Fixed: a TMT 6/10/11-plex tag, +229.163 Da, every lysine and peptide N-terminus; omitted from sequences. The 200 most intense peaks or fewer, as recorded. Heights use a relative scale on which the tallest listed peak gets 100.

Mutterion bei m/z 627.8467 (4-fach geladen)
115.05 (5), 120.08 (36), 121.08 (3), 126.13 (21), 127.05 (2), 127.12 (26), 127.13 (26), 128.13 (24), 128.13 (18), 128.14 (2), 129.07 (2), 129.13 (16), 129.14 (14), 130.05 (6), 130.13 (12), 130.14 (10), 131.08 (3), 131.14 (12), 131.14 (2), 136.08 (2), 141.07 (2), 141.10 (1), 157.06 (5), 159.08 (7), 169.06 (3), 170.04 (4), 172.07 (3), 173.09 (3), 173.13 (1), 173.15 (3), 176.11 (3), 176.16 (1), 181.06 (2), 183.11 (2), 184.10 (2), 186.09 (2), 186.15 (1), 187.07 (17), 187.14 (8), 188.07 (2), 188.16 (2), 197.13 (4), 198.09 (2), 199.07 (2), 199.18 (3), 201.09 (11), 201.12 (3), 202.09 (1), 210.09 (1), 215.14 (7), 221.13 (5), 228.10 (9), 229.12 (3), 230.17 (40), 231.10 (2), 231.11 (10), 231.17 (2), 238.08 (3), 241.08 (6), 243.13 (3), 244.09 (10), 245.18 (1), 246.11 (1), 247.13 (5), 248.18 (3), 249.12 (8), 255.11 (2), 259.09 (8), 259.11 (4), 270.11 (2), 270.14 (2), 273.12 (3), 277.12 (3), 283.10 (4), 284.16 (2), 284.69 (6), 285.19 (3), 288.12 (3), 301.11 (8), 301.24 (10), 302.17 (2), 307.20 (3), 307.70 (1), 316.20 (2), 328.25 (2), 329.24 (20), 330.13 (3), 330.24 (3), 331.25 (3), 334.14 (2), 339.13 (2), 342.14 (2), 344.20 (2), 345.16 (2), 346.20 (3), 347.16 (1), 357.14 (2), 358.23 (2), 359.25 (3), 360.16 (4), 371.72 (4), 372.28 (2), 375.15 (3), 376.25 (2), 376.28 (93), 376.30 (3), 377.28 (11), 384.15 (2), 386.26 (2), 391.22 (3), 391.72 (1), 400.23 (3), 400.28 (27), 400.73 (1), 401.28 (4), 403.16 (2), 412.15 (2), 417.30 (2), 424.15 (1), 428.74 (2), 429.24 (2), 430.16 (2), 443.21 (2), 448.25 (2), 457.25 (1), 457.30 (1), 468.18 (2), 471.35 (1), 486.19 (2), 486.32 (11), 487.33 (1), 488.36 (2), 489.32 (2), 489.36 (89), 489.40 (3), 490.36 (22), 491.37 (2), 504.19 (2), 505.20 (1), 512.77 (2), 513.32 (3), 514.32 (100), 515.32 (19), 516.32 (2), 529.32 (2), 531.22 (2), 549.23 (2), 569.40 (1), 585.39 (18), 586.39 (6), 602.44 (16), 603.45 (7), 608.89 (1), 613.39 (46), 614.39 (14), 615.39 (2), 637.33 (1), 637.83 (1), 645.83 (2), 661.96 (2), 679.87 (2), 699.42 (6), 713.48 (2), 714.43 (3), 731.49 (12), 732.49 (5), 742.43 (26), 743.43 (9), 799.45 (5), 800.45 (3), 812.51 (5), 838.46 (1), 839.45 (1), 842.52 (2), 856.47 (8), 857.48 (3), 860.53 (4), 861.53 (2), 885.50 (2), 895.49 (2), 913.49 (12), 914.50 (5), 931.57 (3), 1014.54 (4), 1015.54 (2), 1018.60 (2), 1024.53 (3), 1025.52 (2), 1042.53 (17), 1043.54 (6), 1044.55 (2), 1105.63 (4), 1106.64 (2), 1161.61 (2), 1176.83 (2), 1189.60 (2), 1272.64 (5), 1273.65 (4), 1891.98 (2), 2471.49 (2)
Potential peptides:
#1 VANVEGGGEFTISSAEEIIK (very strong)
Formula: C105[13C]8H184N24[15N]2O37
Calculated monoisotopic mass: 2507.3525 Da
Error: +2.1 ppm
Share of listed intensity explained: 85%
Backbone bonds with an ion: 18 of 19
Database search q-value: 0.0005
From protein: Glutaredoxin-dependent peroxiredoxin (KIW84_011122, A0A9D4YLS3)
Residues: 141-160
Assigned peaks:
115.05 int GG
120.08 imm F
121.08 imm F M+1
126.13 reporter
127.12 reporter
127.13 reporter
128.13 reporter
128.13 reporter
128.14 reporter
129.13 reporter
129.14 reporter
130.13 reporter
130.14 reporter
131.08 int SA-CO
131.14 reporter
131.14 reporter
141.07 int SA-H2O
159.08 int SA
169.06 int EG-H2O
172.07 int GGG
173.09 int AE-CO
173.13 int IS-CO
183.11 int IS-H2O
187.07 int EG
187.14 int TI-CO
188.07 int EG M+1
197.13 int TI-H2O
201.09 int AE
201.12 int IS
202.09 int AE M+1
215.14 int TI
221.13 int FT-CO
228.10 int SSA-H2O
229.12 int VE
230.17 whole tag
231.10 int EE-CO
231.11 int FT-H2O
231.17 whole tag M+1
241.08 int EE-H2O
243.13 int EI
244.09 int EGG
245.18 y2++
246.11 int SSA
249.12 int FT
259.09 int EE
259.11 int EF-H2O
270.11 int SAE-H2O
277.12 int EF
284.16 int TIS-H2O
288.12 int SAE
301.11 int EGGG
301.24 a1+
302.17 int TIS
329.24 b1+
330.13 int AEE
330.24 b1+ M+1
334.14 int GEF
359.25 y1-NH3+
372.28 a2+
375.15 int SSAE
376.28 y1+
377.28 y1+ M+1
400.28 b2+
401.28 b2+ M+1
443.21 int AEEI
471.35 y2-H2O+
486.32 a3+
487.33 a3+ M+1
489.36 y2+
490.36 y2+ M+1
491.37 y2+ M+2
514.32 b3+
515.32 b3+ M+1
516.32 b3+ M+2
585.39 a4+
586.39 a4+ M+1
602.44 y3+
603.45 y3+ M+1
613.39 b4+
614.39 b4+ M+1
615.39 b4+ M+2
713.48 y4-H2O+
714.43 a5+
731.49 y4+
732.49 y4+ M+1
742.43 b5+
743.43 b5+ M+1
799.45 b6+
800.45 b6+ M+1
838.46 b7-H2O+
839.45 b7-NH3+
842.52 y5-H2O+
856.47 b7+
857.48 b7+ M+1
860.53 y5+
861.53 y5+ M+1
885.50 a8+
895.49 b8-H2O+
913.49 b8+
914.50 b8+ M+1
931.57 y6+
1014.54 a9+
1015.54 a9+ M+1
1018.60 y7+
1024.53 b9-H2O+
1025.52 b9-NH3+
1042.53 b9+
1043.54 b9+ M+1
1044.55 b9+ M+2
1105.63 y8+
1106.64 y8+ M+1
1161.61 a10+
1189.60 b10+
1272.64 b11-H2O+
1273.65 b11-H2O+ M+1

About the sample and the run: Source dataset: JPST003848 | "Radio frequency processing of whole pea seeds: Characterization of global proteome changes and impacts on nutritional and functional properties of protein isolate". Taxon: Lathyrus oleraceus subsp. oleraceus. Sample conditions: material: seed protein isolate. The sample was digested using trypsin. Instrument: Q Exactive, HCD.